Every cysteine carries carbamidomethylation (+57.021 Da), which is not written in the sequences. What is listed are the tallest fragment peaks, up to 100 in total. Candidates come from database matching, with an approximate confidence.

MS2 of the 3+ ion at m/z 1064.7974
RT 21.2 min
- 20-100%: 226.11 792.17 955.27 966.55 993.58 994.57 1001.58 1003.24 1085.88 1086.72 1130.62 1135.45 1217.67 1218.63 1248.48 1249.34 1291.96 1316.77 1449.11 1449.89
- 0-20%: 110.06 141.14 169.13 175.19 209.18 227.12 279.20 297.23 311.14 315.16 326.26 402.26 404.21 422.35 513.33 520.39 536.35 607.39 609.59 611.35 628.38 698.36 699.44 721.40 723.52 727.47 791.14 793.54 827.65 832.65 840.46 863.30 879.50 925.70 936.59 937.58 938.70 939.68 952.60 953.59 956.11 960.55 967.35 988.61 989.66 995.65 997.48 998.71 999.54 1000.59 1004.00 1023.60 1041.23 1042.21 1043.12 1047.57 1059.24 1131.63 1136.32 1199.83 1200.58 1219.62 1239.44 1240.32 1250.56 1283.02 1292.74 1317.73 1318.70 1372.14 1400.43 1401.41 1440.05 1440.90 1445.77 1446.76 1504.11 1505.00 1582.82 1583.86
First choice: APQPGCSPEVSSSPSAAHEVSHGGSANACNSR 0.99
Modifications: only the fixed ones
Theoretical neutral mass: 3191.3745 Da
Backbone bonds with an ion: 25 of 31
From protein: Uncharacterized protein (TGME49_307810, S8EQQ8)
Location: 202-233
Observed mass: 3191.370 Da
Explained peaks: imm(H) (110.06), a2 (141.14), b2 (169.13), y1 (175.19), b3-H2O (279.20), b3 (297.23), y4 (536.35), y5 (607.39), y12²⁺ (609.59), b6 (611.35), b7 (698.36), y6 (721.40), y14²⁺ (723.52), y15²⁺ (792.17), y16²⁺ (827.65), y25³⁺ (832.65), y17²⁺ (863.30), y8 (879.50), y9 (936.59), y9 iso1 (937.58), y19²⁺ (955.27), y29³⁺ (966.55), b20²⁺ (988.61), y10 (993.58), y10 iso1 (994.57), y20²⁺ (998.71), b10 (1023.60), y31³⁺ (1041.23), y21²⁺ (1042.21), p-H2O³⁺ (1059.24), y22²⁺ (1085.88), y11 (1130.62), y11 iso1 (1131.63), y23²⁺ (1135.45), y24²⁺ (1199.83), y12-NH3 (1200.58), y12 (1217.67), y12 iso1 (1218.63), y25²⁺ (1248.48), y26²⁺ (1291.96), y13 (1316.77), y13 iso1 (1317.73), y28²⁺ or b29-H2O²⁺ (1400.43), y14 (1445.77), y14 iso1 (1446.76), y29²⁺ (1449.11), y15 (1582.82), y15 iso1 (1583.86)

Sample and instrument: Organism: Toxoplasma gondii. Protease: trypsin. Mass spectrometer: Orbitrap Eclipse. MS2 resolution: low (0.5 m/z tolerance).